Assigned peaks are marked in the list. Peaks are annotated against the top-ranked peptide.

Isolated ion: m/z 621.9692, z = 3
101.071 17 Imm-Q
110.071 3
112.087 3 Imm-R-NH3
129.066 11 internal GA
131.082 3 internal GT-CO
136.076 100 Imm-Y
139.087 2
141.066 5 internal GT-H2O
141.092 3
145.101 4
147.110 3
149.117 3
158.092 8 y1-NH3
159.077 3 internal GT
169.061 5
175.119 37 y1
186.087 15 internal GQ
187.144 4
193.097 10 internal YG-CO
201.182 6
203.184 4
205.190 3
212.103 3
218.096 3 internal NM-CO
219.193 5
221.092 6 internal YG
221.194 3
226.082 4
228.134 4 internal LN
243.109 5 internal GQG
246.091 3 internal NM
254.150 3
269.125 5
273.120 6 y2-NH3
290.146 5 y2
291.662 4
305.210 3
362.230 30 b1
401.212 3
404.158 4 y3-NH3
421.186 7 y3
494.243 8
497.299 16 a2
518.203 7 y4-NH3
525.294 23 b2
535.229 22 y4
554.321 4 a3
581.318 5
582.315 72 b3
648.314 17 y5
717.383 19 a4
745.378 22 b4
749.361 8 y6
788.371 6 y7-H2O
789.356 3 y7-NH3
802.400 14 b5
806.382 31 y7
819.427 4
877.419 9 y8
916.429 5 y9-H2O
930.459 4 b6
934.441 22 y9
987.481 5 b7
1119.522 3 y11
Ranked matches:
- [iTRAQ8plex]-GYGYGQGAGTLNMDR (99%)
Mods: an iTRAQ 8-plex tag on the N-terminus; Theoretical neutral mass: 1862.8888 Da; Matched intensity: 87%; Cleavages seen: 14 of 14

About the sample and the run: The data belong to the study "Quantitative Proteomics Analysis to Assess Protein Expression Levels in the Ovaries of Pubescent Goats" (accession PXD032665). The biological material was derived from Capra hircus. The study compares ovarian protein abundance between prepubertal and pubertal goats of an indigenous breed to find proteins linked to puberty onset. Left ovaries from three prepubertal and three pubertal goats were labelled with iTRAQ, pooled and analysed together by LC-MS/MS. Digest: trypsin. For these measurements the instrument was Q Exactive HF.